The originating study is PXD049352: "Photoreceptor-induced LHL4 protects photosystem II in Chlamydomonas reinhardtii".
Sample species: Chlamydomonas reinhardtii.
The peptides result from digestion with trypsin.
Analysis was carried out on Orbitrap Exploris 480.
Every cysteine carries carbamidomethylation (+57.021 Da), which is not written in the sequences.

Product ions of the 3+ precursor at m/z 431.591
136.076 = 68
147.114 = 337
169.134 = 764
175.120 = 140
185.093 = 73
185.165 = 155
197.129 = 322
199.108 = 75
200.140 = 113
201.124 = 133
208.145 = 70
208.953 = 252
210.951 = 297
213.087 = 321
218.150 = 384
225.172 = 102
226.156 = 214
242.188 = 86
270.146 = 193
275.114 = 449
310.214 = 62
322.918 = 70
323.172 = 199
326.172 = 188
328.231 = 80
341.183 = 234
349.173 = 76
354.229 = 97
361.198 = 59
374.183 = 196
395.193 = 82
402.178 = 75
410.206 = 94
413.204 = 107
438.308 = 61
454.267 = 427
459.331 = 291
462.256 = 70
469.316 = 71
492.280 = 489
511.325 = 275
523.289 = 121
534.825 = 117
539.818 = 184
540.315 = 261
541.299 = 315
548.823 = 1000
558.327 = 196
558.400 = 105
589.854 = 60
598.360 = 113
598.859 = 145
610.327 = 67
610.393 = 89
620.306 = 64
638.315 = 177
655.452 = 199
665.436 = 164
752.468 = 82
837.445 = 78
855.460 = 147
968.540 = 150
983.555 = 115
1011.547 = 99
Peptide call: KPDLSD[Dehydrated]PVLKAK
Confidence in the match: strong
PTMs: dehydration on D6; Chemical formula: C59H101N15O17; Matched intensity: 34%; Backbone bonds with an ion: 9 of 11; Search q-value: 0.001; Species: Chlamydomonas reinhardtii; Observed mass: 1291.751 Da; Stretches of unproven order: K1-P2, L9-K10
Explained peaks: 147.114 -> y1, 200.140 -> y2-H2O, 201.124 -> y2-NH3, 208.145 -> b2-H2O, 218.150 -> y2, 226.156 -> b2, 310.214 -> internal PVL, 323.172 -> b3-H2O, 326.172 -> internal PDL, 328.231 -> y6++, 341.183 -> b3, 395.193 -> internal LSD[Dehydrated]P, 413.204 -> internal PDLS, 438.308 -> internal PVLK, 454.267 -> b4, 459.331 -> y4, 523.289 -> b5-H2O, 541.299 -> b5, 558.400 -> y5, 620.306 -> b6-H2O, 638.315 -> b6, 655.452 -> y6, 752.468 -> y7